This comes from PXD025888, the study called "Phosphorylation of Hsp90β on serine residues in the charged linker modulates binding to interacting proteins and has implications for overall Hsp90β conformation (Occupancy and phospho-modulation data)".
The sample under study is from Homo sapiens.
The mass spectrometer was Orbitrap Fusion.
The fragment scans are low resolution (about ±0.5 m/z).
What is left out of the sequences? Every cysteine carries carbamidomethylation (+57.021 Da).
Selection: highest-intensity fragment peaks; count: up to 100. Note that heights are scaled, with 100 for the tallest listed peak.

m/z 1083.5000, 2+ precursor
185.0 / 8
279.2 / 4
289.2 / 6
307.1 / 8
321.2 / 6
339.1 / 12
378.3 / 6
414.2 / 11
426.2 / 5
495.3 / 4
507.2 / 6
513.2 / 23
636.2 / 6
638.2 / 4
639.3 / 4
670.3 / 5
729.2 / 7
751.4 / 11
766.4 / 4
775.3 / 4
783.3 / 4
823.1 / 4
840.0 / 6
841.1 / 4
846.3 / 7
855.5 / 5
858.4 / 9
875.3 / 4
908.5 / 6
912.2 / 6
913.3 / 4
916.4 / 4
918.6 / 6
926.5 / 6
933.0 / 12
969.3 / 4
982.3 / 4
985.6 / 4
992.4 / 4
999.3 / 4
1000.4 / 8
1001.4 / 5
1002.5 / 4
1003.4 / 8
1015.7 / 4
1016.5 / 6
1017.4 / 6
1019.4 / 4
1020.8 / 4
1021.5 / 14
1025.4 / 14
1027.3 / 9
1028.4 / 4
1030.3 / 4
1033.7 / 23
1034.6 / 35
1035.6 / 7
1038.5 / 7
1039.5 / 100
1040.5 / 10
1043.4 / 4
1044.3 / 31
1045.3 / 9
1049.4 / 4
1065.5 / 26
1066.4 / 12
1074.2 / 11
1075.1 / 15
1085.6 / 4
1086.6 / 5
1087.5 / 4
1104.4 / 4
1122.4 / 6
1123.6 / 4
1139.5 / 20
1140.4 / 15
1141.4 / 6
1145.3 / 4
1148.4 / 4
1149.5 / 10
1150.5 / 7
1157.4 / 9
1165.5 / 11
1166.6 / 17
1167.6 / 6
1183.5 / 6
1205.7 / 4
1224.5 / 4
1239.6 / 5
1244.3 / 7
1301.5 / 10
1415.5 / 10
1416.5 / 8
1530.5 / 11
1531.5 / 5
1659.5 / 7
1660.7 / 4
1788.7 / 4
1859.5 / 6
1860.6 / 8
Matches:
- K[Label:13C(6)15N(2)]AVAEEDNGSIGEETDSSPGR[Label:13C(6)15N(4)] (99%)
PTMs: a heavy SILAC label on K1 and a heavy SILAC label on R21
Formula: C73[13C]12H138N20[15N]6O39
Precursor error: +0.7 ppm
Share of listed intensity explained: 33%
Bonds covered: 14 of 20
Order not fixed by the main ion series: K1-V3, G9-S10, G12-E13, T15-D16, P19-G20
Assigned peaks:
y1: 185.0
a3: 279.2
b3-H2O: 289.2
b3: 307.1
y3-H2O: 321.2
y3: 339.1
b4: 378.3
y4: 426.2
b5: 507.2
y5: 513.2
b6: 636.2
y7: 729.2
b7: 751.4
y8: 858.4
b10-NH3: 992.4
y10-NH3: 1027.3
y10-NH3 iso1: 1028.4
y10: 1044.3
y10 iso1: 1045.3
precursor-H2O++: 1074.2
b11-H2O: 1104.4
b11: 1122.4
b11 iso1: 1123.6
y11-H2O: 1139.5
y11-H2O iso1: 1140.4
y11: 1157.4
y13: 1301.5
y14: 1415.5
y14 iso1: 1416.5
y15: 1530.5
y15 iso1: 1531.5
y17: 1788.7